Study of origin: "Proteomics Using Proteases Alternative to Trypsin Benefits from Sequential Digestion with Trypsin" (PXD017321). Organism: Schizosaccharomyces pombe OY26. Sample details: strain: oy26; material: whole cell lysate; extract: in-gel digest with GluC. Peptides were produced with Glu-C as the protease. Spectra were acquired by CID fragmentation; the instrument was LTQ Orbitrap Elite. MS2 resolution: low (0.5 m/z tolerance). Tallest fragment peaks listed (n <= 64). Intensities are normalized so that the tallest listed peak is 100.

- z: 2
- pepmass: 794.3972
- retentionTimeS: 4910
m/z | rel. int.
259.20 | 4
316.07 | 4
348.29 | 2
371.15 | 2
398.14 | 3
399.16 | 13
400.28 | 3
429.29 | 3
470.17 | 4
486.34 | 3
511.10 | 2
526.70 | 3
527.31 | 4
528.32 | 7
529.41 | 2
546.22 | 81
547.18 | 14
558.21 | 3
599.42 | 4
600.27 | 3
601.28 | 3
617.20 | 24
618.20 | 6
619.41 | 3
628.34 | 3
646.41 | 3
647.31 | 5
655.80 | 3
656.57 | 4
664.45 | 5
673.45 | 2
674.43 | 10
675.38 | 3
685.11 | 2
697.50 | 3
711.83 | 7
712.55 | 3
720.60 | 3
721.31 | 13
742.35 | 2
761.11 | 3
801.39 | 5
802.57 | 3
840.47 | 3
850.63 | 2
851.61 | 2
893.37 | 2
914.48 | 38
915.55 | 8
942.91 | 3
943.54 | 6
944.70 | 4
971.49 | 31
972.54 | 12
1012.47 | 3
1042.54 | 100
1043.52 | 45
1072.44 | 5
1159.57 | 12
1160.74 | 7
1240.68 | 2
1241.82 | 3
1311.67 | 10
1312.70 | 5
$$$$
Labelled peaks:
546.22  y5
617.20  y6
674.43  y7
1072.44  y10
1159.57  y11
316.07  b3
429.29  b4
801.39  b7
914.48  b8
971.49  b9
1042.54  b10
1240.68  b12
1311.67  b13
721.31  b14++
547.18  y5 isotope
618.20  y6 isotope
675.38  y7 isotope
802.57  b7 isotope
915.55  b8 isotope
972.54  b9 isotope
1043.52  b10 isotope
1160.74  y11 isotope
1312.70  b13 isotope
Peptide call: SDILSERIGAPTAEE, 0.99
PTMs: none | Monoisotopic mass: 1586.7788 Da | Precursor mass error: +0.7 ppm | Bonds covered: 10 of 14 | Protein match: Probable importin subunit beta-4 (kap123, O60100) | Residues: 609-623 | Neutral mass: 1586.780 Da